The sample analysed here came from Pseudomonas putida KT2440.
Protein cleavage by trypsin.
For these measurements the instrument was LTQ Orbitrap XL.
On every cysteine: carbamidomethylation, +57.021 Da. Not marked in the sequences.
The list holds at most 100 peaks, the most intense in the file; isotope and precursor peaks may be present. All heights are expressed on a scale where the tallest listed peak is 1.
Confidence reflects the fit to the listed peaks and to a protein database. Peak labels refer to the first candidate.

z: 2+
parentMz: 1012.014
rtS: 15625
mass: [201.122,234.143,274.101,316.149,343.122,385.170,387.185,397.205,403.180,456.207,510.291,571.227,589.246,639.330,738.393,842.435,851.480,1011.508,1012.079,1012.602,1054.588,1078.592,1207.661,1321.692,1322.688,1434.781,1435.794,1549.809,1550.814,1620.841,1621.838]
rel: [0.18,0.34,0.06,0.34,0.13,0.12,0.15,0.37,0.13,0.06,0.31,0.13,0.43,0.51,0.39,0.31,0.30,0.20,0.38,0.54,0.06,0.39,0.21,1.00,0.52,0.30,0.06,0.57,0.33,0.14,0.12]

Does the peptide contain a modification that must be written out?
No, there is none to report.

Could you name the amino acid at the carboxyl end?
Lysine, K.

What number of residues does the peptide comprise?
The peptide has 18 residues.

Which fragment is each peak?
201.12 → internal-LS
234.14 → y2
274.10 → internal-SAD
316.15 → b3
385.17 → b4-18
387.19 → internal-DLSA
397.21 → y3
403.18 → b4
456.21 → b5-18
510.29 → y4
571.23 → b6-18
589.25 → b6
639.33 → y5
738.39 → y6
851.48 → y7
1078.59 → y9
1207.66 → y10
1321.69 → y11
1322.69 → y11+i
1434.78 → y12
1435.79 → y12+i
1549.81 → y13
1550.81 → y13+i
1620.84 → y14
1621.84 → y14+i

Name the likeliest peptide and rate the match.
SDLSADINENLIVELYSK
P(correct): 0.99
Next best: none close

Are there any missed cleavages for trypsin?
The peptide contains none.

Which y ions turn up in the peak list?
y2, y3, y4, y5, y6, y7, y9, y10, y11, y12, y13 and y14.